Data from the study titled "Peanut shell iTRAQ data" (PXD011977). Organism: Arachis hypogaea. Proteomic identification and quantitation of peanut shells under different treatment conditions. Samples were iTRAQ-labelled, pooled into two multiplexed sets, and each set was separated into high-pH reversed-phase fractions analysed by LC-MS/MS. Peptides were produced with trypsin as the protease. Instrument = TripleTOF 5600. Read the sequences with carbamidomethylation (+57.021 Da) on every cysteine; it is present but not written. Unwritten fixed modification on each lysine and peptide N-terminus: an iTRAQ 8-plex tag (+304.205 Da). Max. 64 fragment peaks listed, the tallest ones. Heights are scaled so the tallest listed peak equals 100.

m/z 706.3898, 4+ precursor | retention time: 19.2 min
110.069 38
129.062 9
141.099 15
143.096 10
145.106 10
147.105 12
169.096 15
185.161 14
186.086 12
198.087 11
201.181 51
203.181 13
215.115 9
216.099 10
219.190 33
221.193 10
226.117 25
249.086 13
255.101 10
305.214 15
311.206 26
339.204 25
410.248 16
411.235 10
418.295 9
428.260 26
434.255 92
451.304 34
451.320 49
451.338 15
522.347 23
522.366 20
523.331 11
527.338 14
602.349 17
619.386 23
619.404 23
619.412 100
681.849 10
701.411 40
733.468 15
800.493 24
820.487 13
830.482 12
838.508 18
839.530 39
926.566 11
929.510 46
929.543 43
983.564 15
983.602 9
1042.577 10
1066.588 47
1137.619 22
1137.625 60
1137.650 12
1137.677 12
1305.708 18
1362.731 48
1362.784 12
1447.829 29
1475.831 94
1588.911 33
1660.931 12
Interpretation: EPAVVEHAPAGLIAGQSASNPAK (99%)
PTMs: only the fixed ones | Elemental formula: C110[13C]14H204N34[15N]2O38 | Calculated mass: 2821.5548 Da | Mass error: -8.7 ppm | Precursor neutral mass: 2821.530 Da
Annotated peaks:
y_1	451.32
y_2	522.35
y_3	619.40
y_5	820.49
b_1	434.26
b_3	602.35
b_4	701.41
b_5	800.49
b_6	929.51
b_7	1066.59
b_8	1137.62
b_10	1305.71
b_11	1362.73
b_12	1475.83
b_13	1588.91
b_14 2+	830.48
y_21-H2O 2+	1137.63
a_12	1447.83
internal PA	169.10
internal GQ	186.09
internal QS-H2O	198.09
internal QS	216.10
internal PAG	226.12
internal PAGL	339.20
imm. H	110.07
intact tag	305.21